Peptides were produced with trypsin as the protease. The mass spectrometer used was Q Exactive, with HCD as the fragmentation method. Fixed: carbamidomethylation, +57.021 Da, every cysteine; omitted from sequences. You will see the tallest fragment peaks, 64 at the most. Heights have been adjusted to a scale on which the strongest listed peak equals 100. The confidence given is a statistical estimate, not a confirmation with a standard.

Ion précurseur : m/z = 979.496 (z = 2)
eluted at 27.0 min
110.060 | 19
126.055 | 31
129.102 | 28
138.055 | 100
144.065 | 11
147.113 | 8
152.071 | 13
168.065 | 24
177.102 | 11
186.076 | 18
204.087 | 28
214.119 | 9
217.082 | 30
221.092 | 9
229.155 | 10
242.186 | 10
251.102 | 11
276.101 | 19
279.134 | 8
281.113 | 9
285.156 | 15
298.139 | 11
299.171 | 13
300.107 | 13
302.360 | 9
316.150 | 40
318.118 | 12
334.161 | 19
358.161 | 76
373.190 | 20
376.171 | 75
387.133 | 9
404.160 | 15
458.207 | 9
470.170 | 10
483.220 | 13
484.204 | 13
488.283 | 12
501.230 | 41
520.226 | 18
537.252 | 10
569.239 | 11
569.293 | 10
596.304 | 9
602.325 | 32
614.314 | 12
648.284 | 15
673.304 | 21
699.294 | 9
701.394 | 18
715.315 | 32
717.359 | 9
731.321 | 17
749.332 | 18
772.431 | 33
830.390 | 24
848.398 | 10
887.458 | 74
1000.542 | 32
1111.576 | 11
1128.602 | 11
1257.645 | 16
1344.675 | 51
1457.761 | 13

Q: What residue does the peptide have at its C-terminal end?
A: Lysine, symbol K.

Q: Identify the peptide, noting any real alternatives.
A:
  SEVNALSEQIN(+0.98)AVNNNIK (confident)

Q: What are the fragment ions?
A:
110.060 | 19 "n/a"
126.055 | 31 "n/a"
129.102 | 28 "y1-H2O"
138.055 | 100 "n/a"
144.065 | 11 "n/a"
147.113 | 8 "y1"
152.071 | 13 "n/a"
168.065 | 24 "n/a"
177.102 | 11 "n/a"
186.076 | 18 "n/a"
204.087 | 28 "n/a"
214.119 | 9 "n/a"
217.082 | 30 "b2"
221.092 | 9 "n/a"
229.155 | 10 "n/a"
242.186 | 10 "y2-H2O"
251.102 | 11 "n/a"
276.101 | 19 "n/a"
279.134 | 8 "n/a"
281.113 | 9 "n/a"
285.156 | 15 "internal-VNA"
298.139 | 11 "b3-H2O"
299.171 | 13 "internal-NAL"
300.107 | 13 "n/a"
302.360 | 9 "n/a"
316.150 | 40 "b3"
318.118 | 12 "n/a"
334.161 | 19 "n/a"
358.161 | 76 "n/a"
373.190 | 20 "n/a"
376.171 | 75 "n/a"
387.133 | 9 "n/a"
404.160 | 15 "n/a"
458.207 | 9 "n/a"
470.170 | 10 "n/a"
483.220 | 13 "b5-H2O"
484.204 | 13 "b5-NH3"
488.283 | 12 "y4"
501.230 | 41 "b5"
520.226 | 18 "n/a"
537.252 | 10 "n/a"
569.239 | 11 "n/a"
569.293 | 10 "n/a"
596.304 | 9 "b6-H2O"
602.325 | 32 "y5"
614.314 | 12 "b6"
648.284 | 15 "n/a"
673.304 | 21 "n/a"
699.294 | 9 "n/a"
701.394 | 18 "y6"
715.315 | 32 "n/a"
717.359 | 9 "n/a"
731.321 | 17 "n/a"
749.332 | 18 "n/a"
772.431 | 33 "y7"
830.390 | 24 "b8"
848.398 | 10 "n/a"
887.458 | 74 "y8"
1000.542 | 32 "y9"
1111.576 | 11 "y10-NH3"
1128.602 | 11 "y10"
1257.645 | 16 "y11"
1344.675 | 51 "y12"
1457.761 | 13 "y13"

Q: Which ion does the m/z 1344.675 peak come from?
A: The peak at m/z 1344.675 belongs to y12, i.e. the last 12 residues (SEQINAVNNNIK), charge 1+.

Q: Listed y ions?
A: y1, y4, y5, y6, y7, y8, y9, y10, y11, y12 and y13.

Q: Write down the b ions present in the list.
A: b2, b3, b5, b6 and b8.

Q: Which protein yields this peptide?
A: DotF (dotF, O54615), residues 140 to 157 (not unique: other genes encoding it, 2).